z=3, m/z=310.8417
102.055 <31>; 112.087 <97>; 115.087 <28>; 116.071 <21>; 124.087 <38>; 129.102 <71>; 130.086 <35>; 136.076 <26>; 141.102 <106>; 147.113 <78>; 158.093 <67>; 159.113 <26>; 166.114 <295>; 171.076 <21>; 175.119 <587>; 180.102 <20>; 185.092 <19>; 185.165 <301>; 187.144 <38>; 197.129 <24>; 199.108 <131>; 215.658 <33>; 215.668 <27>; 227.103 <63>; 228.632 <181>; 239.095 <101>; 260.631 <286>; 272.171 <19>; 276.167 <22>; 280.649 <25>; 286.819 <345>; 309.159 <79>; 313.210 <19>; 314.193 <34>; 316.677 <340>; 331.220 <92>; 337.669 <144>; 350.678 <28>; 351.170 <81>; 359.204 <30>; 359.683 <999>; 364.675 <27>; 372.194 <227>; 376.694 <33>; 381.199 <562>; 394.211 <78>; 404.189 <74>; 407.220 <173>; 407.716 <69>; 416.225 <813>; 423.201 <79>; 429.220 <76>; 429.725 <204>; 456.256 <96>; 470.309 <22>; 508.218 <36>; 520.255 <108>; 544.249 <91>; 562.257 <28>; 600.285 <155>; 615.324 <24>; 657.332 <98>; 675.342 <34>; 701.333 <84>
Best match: VLTGRNDR
Match confidence: 0.99
Could also be: none
PTMs: none
Elemental formula: C37H67N15O13
Precursor mass error: -1.1 ppm
Bonds covered: 6 of 7
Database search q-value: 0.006
Source protein: Matrilin-3 (MATN3, A0A2B4SV97)
Residues: 187-194
Taxon: Stylophora pistillata
Precursor neutral mass: 929.503 Da
Residues whose order the peaks leave open: N6-D7
Marked peaks:
102.055 <31> <unassigned>; 112.087 <97> <R-NH3 immonium>; 115.087 <28> <unassigned>; 116.071 <21> <unassigned>; 124.087 <38> <unassigned>; 129.102 <71> <unassigned>; 130.086 <35> <unassigned>; 136.076 <26> <unassigned>; 141.102 <106> <unassigned>; 147.113 <78> <unassigned>; 158.093 <67> <y_1-NH3>; 159.113 <26> <unassigned>; 166.114 <295> <unassigned>; 171.076 <21> <unassigned>; 175.119 <587> <y_1>; 180.102 <20> <unassigned>; 185.092 <19> <unassigned>; 185.165 <301> <a_2>; 187.144 <38> <unassigned>; 197.129 <24> <unassigned>; 199.108 <131> <unassigned>; 215.658 <33> <unassigned>; 215.668 <27> <unassigned>; 227.103 <63> <unassigned>; 228.632 <181> <unassigned>; 239.095 <101> <unassigned>; 260.631 <286> <unassigned>; 272.171 <19> <unassigned>; 276.167 <22> <unassigned>; 280.649 <25> <y_4²⁺>; 286.819 <345> <unassigned>; 309.159 <79> <y_5²⁺>; 313.210 <19> <unassigned>; 314.193 <34> <unassigned>; 316.677 <340> <unassigned>; 331.220 <92> <unassigned>; 337.669 <144> <unassigned>; 350.678 <28> <y_6-H2O²⁺>; 351.170 <81> <y_6-NH3²⁺>; 359.204 <30> <unassigned>; 359.683 <999> <y_6²⁺>; 364.675 <27> <unassigned>; 372.194 <227> <unassigned>; 376.694 <33> <unassigned>; 381.199 <562> <unassigned>; 394.211 <78> <unassigned>; 404.189 <74> <y_3>; 407.220 <173> <y_7-H2O²⁺>; 407.716 <69> <y_7-NH3²⁺>; 416.225 <813> <y_7²⁺>; 423.201 <79> <unassigned>; 429.220 <76> <internal TGRN>; 429.725 <204> <unassigned>; 456.256 <96> <unassigned>; 470.309 <22> <unassigned>; 508.218 <36> <unassigned>; 520.255 <108> <unassigned>; 544.249 <91> <unassigned>; 562.257 <28> <unassigned>; 600.285 <155> <y_5-NH3>; 615.324 <24> <unassigned>; 657.332 <98> <unassigned>; 675.342 <34> <unassigned>; 701.333 <84> <y_6-NH3>

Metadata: The peptides come from proteins digested with trypsin. Instrument: Q Exactive HF.